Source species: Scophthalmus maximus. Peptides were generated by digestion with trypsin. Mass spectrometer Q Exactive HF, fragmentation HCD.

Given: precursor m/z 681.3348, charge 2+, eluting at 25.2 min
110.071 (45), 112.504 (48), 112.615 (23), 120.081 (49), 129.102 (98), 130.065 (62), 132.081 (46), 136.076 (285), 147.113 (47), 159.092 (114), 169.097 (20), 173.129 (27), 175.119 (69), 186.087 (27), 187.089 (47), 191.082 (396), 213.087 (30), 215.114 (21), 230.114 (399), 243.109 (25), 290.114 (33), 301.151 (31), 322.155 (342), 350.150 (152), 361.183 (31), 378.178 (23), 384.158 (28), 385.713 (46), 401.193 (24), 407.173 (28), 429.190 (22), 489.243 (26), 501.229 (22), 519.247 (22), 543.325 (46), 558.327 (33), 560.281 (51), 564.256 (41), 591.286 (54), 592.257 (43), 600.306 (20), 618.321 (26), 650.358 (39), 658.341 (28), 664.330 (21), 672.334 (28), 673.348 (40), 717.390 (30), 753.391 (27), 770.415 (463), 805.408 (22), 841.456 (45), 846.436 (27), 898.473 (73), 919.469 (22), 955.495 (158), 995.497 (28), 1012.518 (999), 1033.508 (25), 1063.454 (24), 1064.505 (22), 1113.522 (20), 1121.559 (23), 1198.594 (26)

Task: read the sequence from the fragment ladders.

Precursor m/z 681.3348 at 2+ works out to 1360.655 Da neutral mass.

y ladder, starting at 19.018 for water plus a proton, read from the C-terminus:
y1 175.119: +156.101 = R
y? 361.183: +186.064 = a gap (could be W, or A + D, or E + G, in either order)
y? 489.243: +128.060 = Q
y? 560.281: +71.038 = A
y? 770.415: +210.134 = a gap (could be L/I + P, in either order)
y? 841.456: +71.041 = A
y? 898.473: +57.017 = G
y? 955.495: +57.022 = G
y? 1012.518: +57.023 = G
y? 1198.594: +186.076 = W
MH+ - last y ion: 163.07 = Y

With a proton (1.007) as the starting point, the b ladder from the N-terminus reads:
b2 350.150: +349.143 = a gap (could be W + Y, in either order)
b3 407.173: +57.023 = G
b? 592.257: +185.084 = a gap (could be A + N, or G + Q, in either order)

The steps fix YWGGGA[gap 210.134]AQ[gap 186.064]R, where a mass stands for residues that they leave open.

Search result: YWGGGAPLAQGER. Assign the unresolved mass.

PL accounts for the 210.134 gap (calc. 210.137).
GE accounts for the 186.064 gap (calc. 186.064).
Its calculated mass is 1360.652 Da, and the precursor gives 1360.655.

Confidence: near certain, 99%
Peak identities: 136.076 is Imm-Y, 159.092 is Imm-W, 169.097 is int(AP), 175.119 is y1, 186.087 is int(QG), 243.109 is int(GGGA), 322.155 is a2, 350.150 is b2, 361.183 is y3, 385.713 is y7^2, 407.173 is b3, 489.243 is y4, 560.281 is y5, 564.256 is a6, 591.286 is y12-17^2, 592.257 is b6, 672.334 is precursor-18^2, 753.391 is y7-17, 770.415 is y7, 841.456 is y8, 898.473 is y9, 955.495 is y10, 995.497 is y11-17, 1012.518 is y11, 1198.594 is y12